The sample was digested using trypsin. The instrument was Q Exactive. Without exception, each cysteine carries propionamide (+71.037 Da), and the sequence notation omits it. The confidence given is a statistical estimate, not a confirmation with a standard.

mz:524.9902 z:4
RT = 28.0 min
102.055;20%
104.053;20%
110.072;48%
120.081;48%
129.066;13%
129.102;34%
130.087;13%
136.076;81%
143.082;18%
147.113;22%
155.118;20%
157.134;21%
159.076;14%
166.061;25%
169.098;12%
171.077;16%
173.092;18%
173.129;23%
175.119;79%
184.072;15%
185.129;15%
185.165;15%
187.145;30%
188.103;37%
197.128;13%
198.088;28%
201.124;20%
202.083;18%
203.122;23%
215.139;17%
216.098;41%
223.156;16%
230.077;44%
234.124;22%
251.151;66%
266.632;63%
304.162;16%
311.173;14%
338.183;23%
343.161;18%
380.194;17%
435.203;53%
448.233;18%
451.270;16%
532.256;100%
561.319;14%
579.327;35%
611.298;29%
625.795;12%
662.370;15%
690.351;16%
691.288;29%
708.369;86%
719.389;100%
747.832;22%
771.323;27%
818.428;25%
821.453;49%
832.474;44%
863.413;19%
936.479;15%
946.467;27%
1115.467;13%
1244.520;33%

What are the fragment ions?
imm(E) = 102.055, imm(M) = 104.053, imm(H) = 110.072, y1 = 175.119, a2 = 223.156, b2 = 251.151, y4(2+) = 266.632, y2 = 304.162, b3 = 380.194, y3 = 435.203, y4 = 532.256, b10(2+) = 625.795, b12(2+) = 747.832

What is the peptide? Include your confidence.
LHEEDMERPLEDAPMER, 0.99
Likely also present: NTIGTLAMAR (2+, m/z 524.29): b2 = 216.098, y4 = 448.233, y5 = 561.319, y6 = 662.370, y7 = 719.389, y8 = 832.474